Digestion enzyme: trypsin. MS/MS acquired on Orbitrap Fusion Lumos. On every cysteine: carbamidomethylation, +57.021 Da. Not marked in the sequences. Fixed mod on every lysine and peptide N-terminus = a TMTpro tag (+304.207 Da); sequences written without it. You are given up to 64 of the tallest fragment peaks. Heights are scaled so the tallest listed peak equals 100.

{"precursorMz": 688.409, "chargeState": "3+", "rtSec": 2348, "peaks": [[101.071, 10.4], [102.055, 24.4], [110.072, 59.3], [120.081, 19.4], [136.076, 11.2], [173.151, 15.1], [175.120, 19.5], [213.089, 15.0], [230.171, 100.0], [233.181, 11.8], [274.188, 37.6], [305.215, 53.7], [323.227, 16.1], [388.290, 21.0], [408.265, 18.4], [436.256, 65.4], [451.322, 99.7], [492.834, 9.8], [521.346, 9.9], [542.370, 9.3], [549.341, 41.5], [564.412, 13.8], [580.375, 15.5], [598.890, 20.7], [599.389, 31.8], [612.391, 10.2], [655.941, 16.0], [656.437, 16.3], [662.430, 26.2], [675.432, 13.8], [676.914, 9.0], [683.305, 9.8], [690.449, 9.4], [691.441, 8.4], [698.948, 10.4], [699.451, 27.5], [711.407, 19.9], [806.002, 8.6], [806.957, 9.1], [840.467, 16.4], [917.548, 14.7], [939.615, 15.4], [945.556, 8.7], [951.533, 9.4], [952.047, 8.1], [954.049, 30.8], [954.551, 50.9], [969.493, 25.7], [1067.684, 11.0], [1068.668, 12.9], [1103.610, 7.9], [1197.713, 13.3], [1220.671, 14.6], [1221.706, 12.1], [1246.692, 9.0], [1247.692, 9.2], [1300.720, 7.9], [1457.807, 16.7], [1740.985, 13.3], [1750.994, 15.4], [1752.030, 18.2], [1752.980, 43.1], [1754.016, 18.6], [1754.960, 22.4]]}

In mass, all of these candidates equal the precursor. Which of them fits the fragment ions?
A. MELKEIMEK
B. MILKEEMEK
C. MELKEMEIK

MILKEEMEK, candidate B. The matched b and y ions number 5 for A, 9 for B and 4 for C.

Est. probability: 99%
Matched peaks:
| m/z | ion |
|---|---|
| 451.322 | y1 |
| 436.256 | b1 |
| 305.215 | cleaved tag |
| 549.341 | b2 |
| 662.430 | b3 |
| 969.493 | y5 |
| 102.055 | immonium E |
| 711.407 | y3 |
| 408.265 | a1 |
| 612.391 | b5++ |
| 521.346 | a2 |
| 806.957 | b8++ |
| 676.914 | b6++ |